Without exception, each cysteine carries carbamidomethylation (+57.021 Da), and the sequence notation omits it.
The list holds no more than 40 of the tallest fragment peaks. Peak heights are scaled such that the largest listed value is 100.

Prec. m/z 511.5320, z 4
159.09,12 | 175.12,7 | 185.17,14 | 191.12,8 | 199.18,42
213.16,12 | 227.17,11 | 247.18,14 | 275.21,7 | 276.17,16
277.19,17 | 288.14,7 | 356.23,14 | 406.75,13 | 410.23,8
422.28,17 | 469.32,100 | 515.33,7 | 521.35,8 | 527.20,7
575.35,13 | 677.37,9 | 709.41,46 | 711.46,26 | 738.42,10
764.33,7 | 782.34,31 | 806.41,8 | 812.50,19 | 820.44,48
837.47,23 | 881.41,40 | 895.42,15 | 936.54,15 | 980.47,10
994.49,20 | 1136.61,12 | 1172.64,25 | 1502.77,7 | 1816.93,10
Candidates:
1) ILGSGIHNSEVVQGMVFKK (confidence 0.90)
Modified residues: none | Theoretical neutral mass: 2042.0983 Da | Error: +0.3 ppm | Source protein: T-complex protein 1 subunit theta (NEMVEDRAFT_v1g244189, A7SBU6) | Residues whose order the peaks leave open: G3-I6, H7-V11, G14-M15
Labelled peaks:
| m/z | ion |
|---|---|
| 820.44 | y7-NH3 |
| 709.41 | y6 |
| 199.18 | a2 |
| 837.47 | y7 |
| 422.28 | y3 |
| 936.54 | y8 |
| 227.17 | b2 |
| 1816.93 | y17 |
| 521.35 | y4 |
| 275.21 | y2 |
| 288.14 | GMV internal |
| 1502.77 | y13 |

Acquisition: The sample originates from Nematostella vectensis. The digesting enzyme was trypsin. Instrument of acquisition: Q Exactive. Fragments with a clear isotope pattern were recalculated as singly charged ions.